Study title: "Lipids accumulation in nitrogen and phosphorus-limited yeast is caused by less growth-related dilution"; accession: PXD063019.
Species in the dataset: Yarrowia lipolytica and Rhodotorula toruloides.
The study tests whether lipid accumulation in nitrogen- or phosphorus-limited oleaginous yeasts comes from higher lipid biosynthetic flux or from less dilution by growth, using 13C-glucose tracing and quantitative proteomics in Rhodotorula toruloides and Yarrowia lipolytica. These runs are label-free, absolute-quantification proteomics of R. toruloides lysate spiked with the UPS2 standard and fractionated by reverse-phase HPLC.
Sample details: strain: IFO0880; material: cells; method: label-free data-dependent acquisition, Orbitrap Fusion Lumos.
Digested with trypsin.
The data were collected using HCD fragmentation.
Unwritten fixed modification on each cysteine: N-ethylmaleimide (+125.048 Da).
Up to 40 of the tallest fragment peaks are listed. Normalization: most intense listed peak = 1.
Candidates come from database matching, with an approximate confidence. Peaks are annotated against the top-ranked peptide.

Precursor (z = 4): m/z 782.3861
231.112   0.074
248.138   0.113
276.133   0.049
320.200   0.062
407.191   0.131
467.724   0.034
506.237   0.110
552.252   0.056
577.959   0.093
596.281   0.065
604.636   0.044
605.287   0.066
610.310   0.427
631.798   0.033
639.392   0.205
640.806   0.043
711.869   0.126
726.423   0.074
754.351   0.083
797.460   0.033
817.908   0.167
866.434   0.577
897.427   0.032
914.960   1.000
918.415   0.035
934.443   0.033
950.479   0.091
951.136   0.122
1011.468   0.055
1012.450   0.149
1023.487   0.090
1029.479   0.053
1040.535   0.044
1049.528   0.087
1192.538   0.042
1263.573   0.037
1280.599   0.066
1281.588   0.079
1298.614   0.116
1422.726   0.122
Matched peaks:
248.138 a2
276.133 b2
320.200 y6^2
407.191 int. PPPD
506.237 b9-H2O^2
577.959 y17^3
605.287 b11-H2O^2
610.310 y18^3
639.392 y6
640.806 b12-H2O^2
711.869 y14^2
726.423 y7
797.460 y8
817.908 y16^2
866.434 y17^2
897.427 b8-NH3
914.960 y18^2
950.479 y19^2
951.136 y28^3
1011.468 b9-H2O
1012.450 b9-NH3
1029.479 b9
1049.528 y21^2
1192.538 b23-NH3^2
1280.599 b12-H2O
1281.588 b12-NH3
1298.614 b12
1422.726 y14
Best match: QFPAAHVYDPTAPPPDPVADENASPAARPK
Est. probability: 0.90
Other contenders: none
Share of listed intensity explained: 87%; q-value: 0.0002; Protein: Condensin complex subunit 2 (FGENESH: predicted gene_15.215, A0A0K3CQ07); Protein positions: 726-755; Organism: Rhodotorula toruloides; Precursor neutral mass: 3125.515 Da